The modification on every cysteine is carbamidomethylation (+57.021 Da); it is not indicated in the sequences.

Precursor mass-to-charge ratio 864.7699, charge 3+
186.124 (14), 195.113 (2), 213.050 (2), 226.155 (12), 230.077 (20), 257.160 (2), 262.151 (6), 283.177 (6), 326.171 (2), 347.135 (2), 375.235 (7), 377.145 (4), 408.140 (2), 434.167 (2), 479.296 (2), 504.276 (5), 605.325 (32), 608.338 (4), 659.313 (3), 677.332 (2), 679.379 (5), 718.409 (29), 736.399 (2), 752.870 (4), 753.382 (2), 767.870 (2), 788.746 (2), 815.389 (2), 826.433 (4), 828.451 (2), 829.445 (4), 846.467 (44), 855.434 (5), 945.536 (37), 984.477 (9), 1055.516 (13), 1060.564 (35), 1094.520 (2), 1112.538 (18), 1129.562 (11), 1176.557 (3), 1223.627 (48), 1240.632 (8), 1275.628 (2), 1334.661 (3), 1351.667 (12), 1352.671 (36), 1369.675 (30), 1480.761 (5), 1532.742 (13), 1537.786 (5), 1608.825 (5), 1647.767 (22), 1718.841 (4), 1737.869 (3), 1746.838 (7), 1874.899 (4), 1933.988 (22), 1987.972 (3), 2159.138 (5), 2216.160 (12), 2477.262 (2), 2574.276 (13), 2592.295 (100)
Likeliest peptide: DNFGPKPVEAGKEYDVQITEISR
Est. probability: 99%
Elemental formula: C114H178N30O39 | Theoretical neutral mass: 2591.2867 Da | Precursor mass error: +0.4 ppm | Intensity explained: 92% | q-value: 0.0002 | Protein: TRAM domain-containing protein (NVIE_003690, A0A060HGU0) | Residues: 12-34 | Organism: Nitrososphaera viennensis | Precursor neutral mass: 2591.288 Da | Order not fixed by the main ion series: P5-K6, P7-V8, S22-R23
Annotated peaks: 186.12 int GK, 213.05 b2-17, 226.16 int PK, 230.08 b2, 257.16 int AGK, 262.15 y2, 283.18 int GPK, 326.17 int PVE, 375.24 y3, 377.15 b3, 408.14 int EYD, 434.17 b4, 504.28 y4, 605.33 y5, 659.31 b6, 718.41 y6, 815.39 b15-18(2+), 826.43 y22(3+), 828.45 y7-18, 829.45 y7-17, 846.47 y7, 855.43 b8, 945.54 y8, 984.48 b9, 1055.52 b10, 1060.56 y9, 1094.52 b11-18, 1112.54 b11, 1223.63 y10, 1240.63 b12, 1334.66 y11-18, 1351.67 b13-18, 1352.67 y11, 1369.68 b13, 1480.76 y12, 1532.74 b14, 1537.79 y13, 1608.83 y14, 1647.77 b15, 1718.84 a16, 1737.87 y15, 1746.84 b16, 1874.90 b17, 1933.99 y17, 1987.97 b18, 2159.14 y19, 2216.16 y20, 2477.26 y22, 2592.30 prec

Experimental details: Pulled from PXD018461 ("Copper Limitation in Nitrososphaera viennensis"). Organism(s): Nitrososphaera viennensis EN76. Sample details: strain: EN76; material: cells; treatment: copper limitation (TETA chelator); time: 13 days; extract: TRIzol protein extract. Digestion: trypsin. Mass spectrometer used: Q Exactive Plus. Fragment peaks have been charge-reduced to 1+ wherever their charge could be determined.